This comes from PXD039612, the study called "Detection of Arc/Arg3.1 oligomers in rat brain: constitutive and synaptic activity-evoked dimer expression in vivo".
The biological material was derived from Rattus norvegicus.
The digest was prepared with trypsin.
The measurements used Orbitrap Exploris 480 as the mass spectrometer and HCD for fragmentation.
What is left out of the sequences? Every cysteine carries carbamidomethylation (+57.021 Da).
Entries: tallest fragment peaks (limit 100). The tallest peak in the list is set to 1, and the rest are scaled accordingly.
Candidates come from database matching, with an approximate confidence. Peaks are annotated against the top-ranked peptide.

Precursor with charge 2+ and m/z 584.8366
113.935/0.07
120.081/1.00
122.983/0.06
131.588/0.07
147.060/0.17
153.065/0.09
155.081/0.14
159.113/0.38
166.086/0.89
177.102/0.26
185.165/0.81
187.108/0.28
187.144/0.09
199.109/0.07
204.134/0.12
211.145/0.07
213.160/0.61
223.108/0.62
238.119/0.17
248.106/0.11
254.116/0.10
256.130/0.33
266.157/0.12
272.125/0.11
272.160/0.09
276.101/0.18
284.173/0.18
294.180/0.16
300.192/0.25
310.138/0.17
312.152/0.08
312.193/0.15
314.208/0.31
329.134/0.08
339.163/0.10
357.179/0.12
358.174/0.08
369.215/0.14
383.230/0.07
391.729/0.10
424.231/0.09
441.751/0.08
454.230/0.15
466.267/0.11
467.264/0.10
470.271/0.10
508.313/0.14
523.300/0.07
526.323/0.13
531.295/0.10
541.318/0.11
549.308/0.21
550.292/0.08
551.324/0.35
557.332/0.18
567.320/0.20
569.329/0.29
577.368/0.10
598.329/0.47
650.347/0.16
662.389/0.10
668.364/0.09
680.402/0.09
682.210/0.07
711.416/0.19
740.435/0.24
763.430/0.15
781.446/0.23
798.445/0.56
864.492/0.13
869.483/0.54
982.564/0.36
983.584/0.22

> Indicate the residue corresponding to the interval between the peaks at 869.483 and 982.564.
The peaks are 113.081 apart, matching leucine or isoleucine (L/I) with residue mass 113.084.

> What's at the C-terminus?
Residue: lysine (K).

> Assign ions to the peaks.
- y2 +HK, 284.173
- y4 +SV, 470.271
- y6 +GA, 598.329
- y7 +L, 711.416
- y8 +S, 798.445
- y9 +A, 869.483
- y10 +L, 982.564
- b2 +SV, 187.108
- b3 +L, 300.192
- y5-H2O, 523.300
- a2, 159.113
- internal-LAS, 272.160

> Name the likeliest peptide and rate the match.
1. SVLASLGASVHK | 99%

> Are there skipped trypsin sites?
No, none.

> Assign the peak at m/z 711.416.
That peak, m/z 711.416, is y7: the last 7 residues (LGASVHK), charge 1+.

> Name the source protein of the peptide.
Adenylosuccinate lyase (Adsl, A6HSY1), residues 253 to 264.

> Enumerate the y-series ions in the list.
y2, y4, y6, y7, y8, y9 and y10.